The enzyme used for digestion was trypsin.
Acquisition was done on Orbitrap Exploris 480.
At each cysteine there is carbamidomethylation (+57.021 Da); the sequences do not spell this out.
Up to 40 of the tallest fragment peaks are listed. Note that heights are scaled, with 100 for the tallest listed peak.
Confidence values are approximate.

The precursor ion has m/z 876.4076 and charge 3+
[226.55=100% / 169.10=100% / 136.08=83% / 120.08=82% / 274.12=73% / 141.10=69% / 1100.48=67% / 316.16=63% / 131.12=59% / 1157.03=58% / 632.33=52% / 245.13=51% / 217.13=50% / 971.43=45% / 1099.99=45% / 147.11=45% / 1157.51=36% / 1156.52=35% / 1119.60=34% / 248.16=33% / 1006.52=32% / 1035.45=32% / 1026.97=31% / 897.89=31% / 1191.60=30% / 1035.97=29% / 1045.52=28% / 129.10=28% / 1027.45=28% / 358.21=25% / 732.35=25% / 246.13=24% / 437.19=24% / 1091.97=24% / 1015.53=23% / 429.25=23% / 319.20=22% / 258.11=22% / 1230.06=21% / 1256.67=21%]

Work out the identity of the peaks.
147.11,y1 +K
248.16,y2 +T
319.20,y3 +A
632.33,y6 +PSE
732.35,y12++
897.89,y15++ +TDD
971.43,y16++ +F
1035.45,y17++ +Q
1099.99,y18++ +E
1156.52,y19++ +L
1230.06,y20++ +F
169.10,b2 +AP
316.16,b3 +F
429.25,b4 +L
129.10,y1-H2O
1026.97,y17-NH3++
141.10,a2
217.13,internal PF-CO
245.13,internal PF
258.11,internal EQ
358.21,internal PFL
120.08,F immonium
1157.03,y19++ iso1

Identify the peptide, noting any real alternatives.
1. APFLEQFTDDWSDRWTPSEATK 99%

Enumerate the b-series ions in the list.
b2, b3 and b4.